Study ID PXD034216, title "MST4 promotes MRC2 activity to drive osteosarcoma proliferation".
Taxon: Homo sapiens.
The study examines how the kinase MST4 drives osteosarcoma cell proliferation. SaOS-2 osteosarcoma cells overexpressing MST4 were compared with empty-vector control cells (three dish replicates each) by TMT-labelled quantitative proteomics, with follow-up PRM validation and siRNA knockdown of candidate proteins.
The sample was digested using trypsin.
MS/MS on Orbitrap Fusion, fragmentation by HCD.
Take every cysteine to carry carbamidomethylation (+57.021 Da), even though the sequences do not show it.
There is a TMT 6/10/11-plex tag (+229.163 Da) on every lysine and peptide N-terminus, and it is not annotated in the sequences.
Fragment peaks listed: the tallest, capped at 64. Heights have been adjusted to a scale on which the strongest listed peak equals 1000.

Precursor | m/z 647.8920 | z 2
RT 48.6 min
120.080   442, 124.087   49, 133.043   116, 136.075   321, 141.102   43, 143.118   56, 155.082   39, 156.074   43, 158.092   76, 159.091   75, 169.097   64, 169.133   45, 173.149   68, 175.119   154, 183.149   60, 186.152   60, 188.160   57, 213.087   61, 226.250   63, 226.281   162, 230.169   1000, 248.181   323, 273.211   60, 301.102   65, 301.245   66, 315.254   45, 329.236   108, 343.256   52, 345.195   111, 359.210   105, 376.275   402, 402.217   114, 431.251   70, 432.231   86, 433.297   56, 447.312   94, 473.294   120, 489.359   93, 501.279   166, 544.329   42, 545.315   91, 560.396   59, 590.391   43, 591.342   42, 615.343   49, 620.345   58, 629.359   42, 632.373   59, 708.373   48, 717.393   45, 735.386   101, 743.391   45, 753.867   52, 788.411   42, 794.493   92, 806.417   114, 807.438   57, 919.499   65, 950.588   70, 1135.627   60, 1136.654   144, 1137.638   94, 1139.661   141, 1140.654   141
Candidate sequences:
1. DGVFSALK | near certain
Chemical formula: C54[13C]8H101N11[15N]2O16; Mass error: -0.3 ppm; Intensity explained: 43%; Cleavages seen: 6 of 7; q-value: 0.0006; Protein match: F-box only protein 38 (FBXO38, Q6PIJ6); Protein positions: 334-341; Observed mass: 1293.769 Da; Stretches of unproven order: F4-S5
Peaks accounted for: 230.169 -> intact tag; 120.080 -> Imm-F; 376.275 -> y1; 501.279 -> b3; 473.294 -> a3; 402.217 -> b2; 806.417 -> b6; 345.195 -> b1; 735.386 -> b5; 489.359 -> y2; 794.493 -> y5; 950.588 -> y7; 919.499 -> b7; 560.396 -> y3; 788.411 -> b6-H2O